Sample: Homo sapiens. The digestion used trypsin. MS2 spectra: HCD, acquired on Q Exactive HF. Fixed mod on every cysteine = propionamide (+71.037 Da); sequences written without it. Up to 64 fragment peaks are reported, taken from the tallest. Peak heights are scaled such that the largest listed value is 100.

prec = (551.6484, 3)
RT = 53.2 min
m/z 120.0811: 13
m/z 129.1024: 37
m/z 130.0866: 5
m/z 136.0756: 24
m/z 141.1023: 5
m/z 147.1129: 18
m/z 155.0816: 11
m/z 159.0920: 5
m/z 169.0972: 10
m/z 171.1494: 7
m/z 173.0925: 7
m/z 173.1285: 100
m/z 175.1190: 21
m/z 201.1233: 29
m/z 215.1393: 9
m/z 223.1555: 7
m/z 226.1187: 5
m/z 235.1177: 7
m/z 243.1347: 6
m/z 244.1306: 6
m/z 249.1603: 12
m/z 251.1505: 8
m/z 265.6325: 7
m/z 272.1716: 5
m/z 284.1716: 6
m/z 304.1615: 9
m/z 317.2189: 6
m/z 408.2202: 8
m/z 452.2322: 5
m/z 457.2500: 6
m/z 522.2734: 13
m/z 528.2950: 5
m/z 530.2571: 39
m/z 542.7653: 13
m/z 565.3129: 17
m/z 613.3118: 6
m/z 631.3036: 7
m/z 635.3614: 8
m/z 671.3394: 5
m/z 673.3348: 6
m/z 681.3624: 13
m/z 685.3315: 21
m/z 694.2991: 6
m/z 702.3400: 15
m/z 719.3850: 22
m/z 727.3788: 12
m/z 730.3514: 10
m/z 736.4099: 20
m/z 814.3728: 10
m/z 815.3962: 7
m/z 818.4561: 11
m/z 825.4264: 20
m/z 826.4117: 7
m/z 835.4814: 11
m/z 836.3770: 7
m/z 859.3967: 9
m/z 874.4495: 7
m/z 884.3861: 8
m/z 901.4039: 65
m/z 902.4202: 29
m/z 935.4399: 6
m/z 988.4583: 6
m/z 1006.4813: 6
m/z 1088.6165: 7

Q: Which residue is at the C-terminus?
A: K = lysine.

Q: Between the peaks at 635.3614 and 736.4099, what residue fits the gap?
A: Here the gap is 101.0485, a match for threonine (T) with its residue mass of 101.0477.

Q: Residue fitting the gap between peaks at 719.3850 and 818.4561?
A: The gap amounts to 99.0711; the matching residue is valine (V) at residue mass 99.0684.

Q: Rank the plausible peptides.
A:
- HLSVGAPGVVTITHHK | near certain

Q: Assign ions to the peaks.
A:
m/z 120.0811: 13 [unassigned]
m/z 129.1024: 37 [y(1)-H2O+]
m/z 130.0866: 5 [y(1)-NH3+]
m/z 136.0756: 24 [unassigned]
m/z 141.1023: 5 [unassigned]
m/z 147.1129: 18 [y(1)+]
m/z 155.0816: 11 [unassigned]
m/z 159.0920: 5 [unassigned]
m/z 169.0972: 10 [unassigned]
m/z 171.1494: 7 [unassigned]
m/z 173.0925: 7 [unassigned]
m/z 173.1285: 100 [unassigned]
m/z 175.1190: 21 [unassigned]
m/z 201.1233: 29 [unassigned]
m/z 215.1393: 9 [unassigned]
m/z 223.1555: 7 [a(2)+]
m/z 226.1187: 5 [unassigned]
m/z 235.1177: 7 [unassigned]
m/z 243.1347: 6 [unassigned]
m/z 244.1306: 6 [unassigned]
m/z 249.1603: 12 [unassigned]
m/z 251.1505: 8 [b(2)+]
m/z 265.6325: 7 [unassigned]
m/z 272.1716: 5 [unassigned]
m/z 284.1716: 6 [y(2)+]
m/z 304.1615: 9 [unassigned]
m/z 317.2189: 6 [unassigned]
m/z 408.2202: 8 [unassigned]
m/z 452.2322: 5 [unassigned]
m/z 457.2500: 6 [unassigned]
m/z 522.2734: 13 [y(4)+]
m/z 528.2950: 5 [unassigned]
m/z 530.2571: 39 [unassigned]
m/z 542.7653: 13 [unassigned]
m/z 565.3129: 17 [b(6)+]
m/z 613.3118: 6 [unassigned]
m/z 631.3036: 7 [unassigned]
m/z 635.3614: 8 [y(5)+]
m/z 671.3394: 5 [unassigned]
m/z 673.3348: 6 [unassigned]
m/z 681.3624: 13 [unassigned]
m/z 685.3315: 21 [unassigned]
m/z 694.2991: 6 [unassigned]
m/z 702.3400: 15 [unassigned]
m/z 719.3850: 22 [b(8)+]
m/z 727.3788: 12 [unassigned]
m/z 730.3514: 10 [unassigned]
m/z 736.4099: 20 [y(6)+]
m/z 814.3728: 10 [unassigned]
m/z 815.3962: 7 [unassigned]
m/z 818.4561: 11 [b(9)+]
m/z 825.4264: 20 [unassigned]
m/z 826.4117: 7 [unassigned]
m/z 835.4814: 11 [y(7)+]
m/z 836.3770: 7 [unassigned]
m/z 859.3967: 9 [unassigned]
m/z 874.4495: 7 [unassigned]
m/z 884.3861: 8 [unassigned]
m/z 901.4039: 65 [unassigned]
m/z 902.4202: 29 [unassigned]
m/z 935.4399: 6 [unassigned]
m/z 988.4583: 6 [unassigned]
m/z 1006.4813: 6 [unassigned]
m/z 1088.6165: 7 [y(10)+]

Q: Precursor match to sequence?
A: We calculate m/z 551.6459, so the error is +4.6 ppm.